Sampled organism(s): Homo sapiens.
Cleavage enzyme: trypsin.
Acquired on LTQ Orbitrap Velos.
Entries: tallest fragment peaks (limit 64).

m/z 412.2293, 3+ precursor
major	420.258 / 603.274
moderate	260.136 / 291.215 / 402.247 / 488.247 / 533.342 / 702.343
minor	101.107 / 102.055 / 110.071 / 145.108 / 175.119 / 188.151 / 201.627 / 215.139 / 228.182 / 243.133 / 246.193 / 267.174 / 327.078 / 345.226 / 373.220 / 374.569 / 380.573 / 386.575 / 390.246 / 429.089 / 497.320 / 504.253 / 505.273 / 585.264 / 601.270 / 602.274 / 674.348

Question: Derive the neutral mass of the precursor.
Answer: 1233.666 Da. Working: subtract the proton mass 1.00728 from the m/z, then multiply by 3.

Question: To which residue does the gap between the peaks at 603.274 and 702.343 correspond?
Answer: Gap of 99.069 observed, consistent with residue mass 99.068 for valine (V).

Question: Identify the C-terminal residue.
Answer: Lysine, written K.

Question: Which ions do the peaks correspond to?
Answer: 291.215 [y1 +K[iTRAQ4plex]]; 420.258 [y2 +E]; 533.342 [y3 +L]; 267.174 [y3(2+)]; 260.136 [b1 +[iTRAQ4plex]-D]; 373.220 [b2 +L]; 488.247 [b3 +D]; 603.274 [b4 +D]; 702.343 [b5 +V]; 402.247 [y2-H2O]; 201.627 [y2-H2O(2+)]; 585.264 [b4-H2O]; 345.226 [a2]; 674.348 [a5]; 215.139 [LE-CO internal]; 243.133 [LE internal]; 102.055 [E immonium]; 145.108 [whole tag]

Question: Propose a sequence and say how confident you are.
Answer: [iTRAQ4plex]-DLDDVLEK[iTRAQ4plex] [very strong, 99%]

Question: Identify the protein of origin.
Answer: Deoxyribonuclease TATDN3 (TATDN3, Q17R31), residues 23 to 30.

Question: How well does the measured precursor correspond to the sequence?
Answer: Against the calculated m/z of 412.2305, the error is -2.9 ppm.

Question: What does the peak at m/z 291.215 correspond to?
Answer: What appears at m/z 291.215 is y1, namely the last residue (K), charge 1+.